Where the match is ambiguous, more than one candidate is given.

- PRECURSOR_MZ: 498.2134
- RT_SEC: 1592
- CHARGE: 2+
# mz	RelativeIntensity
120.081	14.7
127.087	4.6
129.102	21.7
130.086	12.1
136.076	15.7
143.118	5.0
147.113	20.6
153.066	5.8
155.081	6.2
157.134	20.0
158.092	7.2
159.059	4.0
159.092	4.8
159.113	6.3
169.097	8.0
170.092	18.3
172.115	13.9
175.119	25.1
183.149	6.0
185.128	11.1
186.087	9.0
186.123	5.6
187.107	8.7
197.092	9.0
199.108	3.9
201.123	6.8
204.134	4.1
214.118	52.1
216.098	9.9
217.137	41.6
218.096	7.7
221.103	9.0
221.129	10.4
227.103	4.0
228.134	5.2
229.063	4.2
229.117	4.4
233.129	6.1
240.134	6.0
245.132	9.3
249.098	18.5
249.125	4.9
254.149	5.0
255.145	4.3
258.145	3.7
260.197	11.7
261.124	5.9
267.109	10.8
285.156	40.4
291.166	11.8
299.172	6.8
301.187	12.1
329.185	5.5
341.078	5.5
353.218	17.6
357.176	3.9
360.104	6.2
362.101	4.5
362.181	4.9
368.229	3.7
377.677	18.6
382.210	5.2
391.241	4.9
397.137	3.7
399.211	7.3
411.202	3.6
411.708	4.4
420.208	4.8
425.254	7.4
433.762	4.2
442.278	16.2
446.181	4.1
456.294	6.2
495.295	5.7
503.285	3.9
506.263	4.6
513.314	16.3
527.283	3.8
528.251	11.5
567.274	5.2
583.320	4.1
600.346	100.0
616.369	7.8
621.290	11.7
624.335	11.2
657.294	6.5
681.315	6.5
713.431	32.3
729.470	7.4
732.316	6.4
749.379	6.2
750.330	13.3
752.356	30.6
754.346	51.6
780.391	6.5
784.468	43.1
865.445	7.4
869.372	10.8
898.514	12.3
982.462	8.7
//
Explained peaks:
147.113  y1 +K
260.197  y2 +L
391.241  y3 +M
506.263  y4 +D
621.290  y5 +D
750.330  y6 +E
129.102  y1-H2O
130.086  y1-NH3
732.316  y6-H2O
229.063  b2-NH3
218.096  a2
Call: NMEDDMLK
Match confidence: 0.90
Molecular formula: C39H66N10O16S2
Intensity explained: 10%
Backbone bonds with an ion: 6 of 7
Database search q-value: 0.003
Observed mass: 994.412 Da
Cleavage: one end was not made by the enzyme
Stretches of unproven order: N1-M2

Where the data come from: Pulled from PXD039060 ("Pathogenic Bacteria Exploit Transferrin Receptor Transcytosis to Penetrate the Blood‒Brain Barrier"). Origin (species): Homo sapiens. Sample details: strain: HBMEC (human brain microvascular endothelial cells). Digestion enzyme: trypsin. Note that the data were acquired on Q Exactive HF with HCD fragmentation.